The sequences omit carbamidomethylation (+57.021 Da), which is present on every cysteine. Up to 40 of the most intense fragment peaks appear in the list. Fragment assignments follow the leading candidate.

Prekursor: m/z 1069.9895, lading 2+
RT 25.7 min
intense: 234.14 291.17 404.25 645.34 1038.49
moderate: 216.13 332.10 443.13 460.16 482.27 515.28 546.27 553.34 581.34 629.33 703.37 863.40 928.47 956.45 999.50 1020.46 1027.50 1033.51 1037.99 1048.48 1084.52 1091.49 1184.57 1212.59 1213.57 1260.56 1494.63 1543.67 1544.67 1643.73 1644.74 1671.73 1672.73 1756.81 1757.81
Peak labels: 234.14 (y2), 291.17 (y3), 404.25 (y4), 703.37 (y7), 863.40 (y8), 1048.48 (y10), 1494.63 (y14), 546.27 (b4), 645.34 (b5), 1020.46 (b8), 1091.49 (b9), 216.13 (y2-H2O), 515.28 (y5-NH3), 629.33 (y6-NH3), 482.27 (b4-CH4SO), 581.34 (b5-CH4SO), 1027.50 (b9-CH4SO), 1084.52 (b10-CH4SO), 1543.67 (b14-CH4SO), 1671.73 (b15-CH4SO), 1037.99 (precursor-CH4SO^2), 332.10 (internal CGN), 460.16 (internal QCGN), 1544.67 (b14-CH4SO 13C), 1672.73 (b15-CH4SO 13C)
Likeliest peptide: M(+15.99)REIVSCQAGQCGNQIGSK - almost certain, 99%
Mods: oxidation on M1; Share of listed intensity explained: 67%; Backbone bonds with an ion: 9 of 18; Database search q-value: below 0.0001; Observed mass: 2137.964 Da; Residues the ladder does not order: M1-I4, S6-Q8, G10-Q11, G13-Q15, S18-K19

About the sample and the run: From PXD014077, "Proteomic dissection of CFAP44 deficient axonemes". Sample source (organism): Leishmania mexicana MHOM/GT/2001/U1103. Conditions of this sample: strain: MHOM/GT/2001/U1103 Cas9 T7; material: flagellar skeletons (axonemes) of promastigotes; genotype: parental (Cas9 T7); extract: detergent- and salt-insoluble flagellar skeleton fraction. Enzymatic digestion was performed using trypsin. Instrument = Q Exactive; fragmentation = HCD.